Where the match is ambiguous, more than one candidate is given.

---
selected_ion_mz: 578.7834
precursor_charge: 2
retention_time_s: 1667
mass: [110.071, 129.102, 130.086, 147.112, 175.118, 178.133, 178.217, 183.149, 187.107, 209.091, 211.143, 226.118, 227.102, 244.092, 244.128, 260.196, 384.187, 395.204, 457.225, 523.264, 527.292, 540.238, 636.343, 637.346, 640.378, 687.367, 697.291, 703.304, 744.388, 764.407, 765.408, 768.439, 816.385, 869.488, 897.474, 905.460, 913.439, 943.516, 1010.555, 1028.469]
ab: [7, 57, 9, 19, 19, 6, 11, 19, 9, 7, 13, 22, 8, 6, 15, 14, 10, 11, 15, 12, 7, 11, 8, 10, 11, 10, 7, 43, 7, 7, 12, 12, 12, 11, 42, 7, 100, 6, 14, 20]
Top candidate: KDPIYSYDR
P(correct): 0.99
PTMs: none; Chemical formula: C52H77N13O17; Theoretical neutral mass: 1155.5560 Da; Error: -3.3 ppm; Cleavages seen: 6 of 8; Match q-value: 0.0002; Source protein: Retinal-specific phospholipid-transporting ATPase ABCA4 (ABCA4, P78363); Observed mass: 1155.552 Da; Order not shown by the fragments: S6-D8
Peak annotations: 175.118 (y1); 183.149 (internal PI-28); 211.143 (internal PI); 226.118 (b2-18); 227.102 (b2-17); 244.128 (b2); 457.225 (y7^2); 540.238 (y4); 703.304 (y5); 816.385 (y6); 913.439 (y7); 1028.469 (y8)
Apparently also in the isolation window: DAGM(+15.99)QLQGYR [z=2] - 244.092 (b3); 395.204 (y3); 523.264 (y4); 636.343 (y5); 764.407 (y6)

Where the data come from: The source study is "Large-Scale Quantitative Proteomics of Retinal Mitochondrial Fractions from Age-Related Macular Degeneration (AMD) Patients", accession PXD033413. The material is from Homo sapiens. Digestion protease: trypsin. Data were collected on Orbitrap Fusion Lumos.